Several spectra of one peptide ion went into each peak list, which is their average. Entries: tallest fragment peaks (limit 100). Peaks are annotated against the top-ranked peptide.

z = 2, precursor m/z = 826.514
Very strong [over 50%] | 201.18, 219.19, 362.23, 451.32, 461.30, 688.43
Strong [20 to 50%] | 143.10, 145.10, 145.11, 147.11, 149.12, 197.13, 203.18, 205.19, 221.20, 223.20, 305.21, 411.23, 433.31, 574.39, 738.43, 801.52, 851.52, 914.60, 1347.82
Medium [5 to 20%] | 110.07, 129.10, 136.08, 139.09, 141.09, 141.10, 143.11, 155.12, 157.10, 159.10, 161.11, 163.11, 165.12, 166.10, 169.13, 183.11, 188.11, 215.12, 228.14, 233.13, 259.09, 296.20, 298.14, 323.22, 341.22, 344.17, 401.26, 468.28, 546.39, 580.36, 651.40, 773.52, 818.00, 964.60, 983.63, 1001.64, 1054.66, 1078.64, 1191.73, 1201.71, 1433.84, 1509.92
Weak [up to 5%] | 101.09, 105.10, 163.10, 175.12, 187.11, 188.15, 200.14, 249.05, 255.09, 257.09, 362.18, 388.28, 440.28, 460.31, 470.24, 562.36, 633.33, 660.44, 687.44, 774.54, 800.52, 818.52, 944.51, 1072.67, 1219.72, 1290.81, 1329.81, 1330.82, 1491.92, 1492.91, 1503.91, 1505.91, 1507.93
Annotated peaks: 305.21 = whole tag | 341.22 = internal-INI | 362.23 = b1 | 433.31 = a2 | 440.28 = internal-VINI | 451.32 = y1 | 461.30 = b2 | 546.39 = a3 | 562.36 = y2-H2O | 574.39 = b3 | 580.36 = y2 | 651.40 = y3 | 660.44 = a4 | 688.43 = b4 | 738.43 = y4 | 773.52 = a5 | 801.52 = b5 | 818.00 = parent-NH3^2 | 818.52 = parent-NH3^2+i | 851.52 = y5 | 914.60 = b6 | 964.60 = y6 | 983.63 = b7-H2O | 1001.64 = b7 | 1054.66 = b8-H2O | 1072.67 = b8 | 1078.64 = y7 | 1191.73 = y8 | 1201.71 = b9
Peptide call: [iTRAQ8plex]-GVINILSAEK[iTRAQ8plex], 0.99
Molecular formula: C60[13C]14H130N18[15N]2O21
Share of listed intensity explained: 43%
Cleavages seen: 9 of 9
Species: Escherichia coli
Order taken from the database: none

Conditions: Sample source (organism): Escherichia coli. Fragmentation by HCD.